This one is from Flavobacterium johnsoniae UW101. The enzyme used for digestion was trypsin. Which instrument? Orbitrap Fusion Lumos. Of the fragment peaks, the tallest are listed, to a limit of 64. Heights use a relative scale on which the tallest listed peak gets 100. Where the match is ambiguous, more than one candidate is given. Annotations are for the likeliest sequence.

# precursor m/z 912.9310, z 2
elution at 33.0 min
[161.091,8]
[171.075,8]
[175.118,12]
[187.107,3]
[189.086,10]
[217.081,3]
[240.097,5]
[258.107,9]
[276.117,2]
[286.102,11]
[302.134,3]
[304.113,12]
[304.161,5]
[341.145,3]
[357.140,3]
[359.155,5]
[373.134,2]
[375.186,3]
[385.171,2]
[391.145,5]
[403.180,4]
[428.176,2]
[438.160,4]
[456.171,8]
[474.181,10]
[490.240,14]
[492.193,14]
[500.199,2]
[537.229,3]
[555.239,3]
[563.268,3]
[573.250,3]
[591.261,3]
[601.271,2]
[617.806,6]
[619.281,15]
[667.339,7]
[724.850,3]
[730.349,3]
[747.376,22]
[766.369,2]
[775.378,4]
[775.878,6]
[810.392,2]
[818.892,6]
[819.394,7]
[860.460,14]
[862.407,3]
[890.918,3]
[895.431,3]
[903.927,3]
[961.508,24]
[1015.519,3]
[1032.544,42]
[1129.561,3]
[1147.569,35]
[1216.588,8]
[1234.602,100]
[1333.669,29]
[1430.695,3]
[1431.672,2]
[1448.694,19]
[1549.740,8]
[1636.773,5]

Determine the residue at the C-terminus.
Arginine, i.e. R.

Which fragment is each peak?
mz,ion
175.118,y1 +R
304.161,y2 +E
490.240,y3 +W
619.281,y4 +E
747.376,y5 +K
860.460,y6 +I
961.508,y7 +T
1032.544,y8 +A
1147.569,y9 +D
1234.602,y10 +S
617.806,y10^2+
1333.669,y11 +V
667.339,y11^2+
1448.694,y12 +D
724.850,y12^2+
1549.740,y13 +T
775.378,y13^2+
1636.773,y14 +S
818.892,y14^2+
862.407,y15^2+ +S
189.086,b2 +TS
276.117,b3 +S
492.193,b5 +TD
591.261,b6 +V
601.271,y4-H2O
730.349,y5-NH3
1015.519,y8-NH3
1129.561,y9-H2O
1216.588,y10-H2O
1430.695,y12-H2O
1431.672,y12-NH3
766.369,y13-H2O^2+
171.075,b2-H2O
258.107,b3-H2O
359.155,b4-H2O
474.181,b5-H2O
573.250,b6-H2O
161.091,a2
563.268,a6
903.927,precursor-H2O^2+
187.107,int(VS)
217.081,int(TD)
286.102,int(STD-H2O)
302.134,int(DVS)
304.113,int(STD)
391.145,int(SSTD)
403.180,int(STDV)
775.878,y13^2+ M+1
819.394,y14^2+ M+1

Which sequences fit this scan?
TSSTDVSDATIKEWER
Estimated confidence: 0.99

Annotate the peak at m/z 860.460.
The ion at m/z 860.460 is y6, corresponding to the last 6 residues (IKEWER), charge 1+.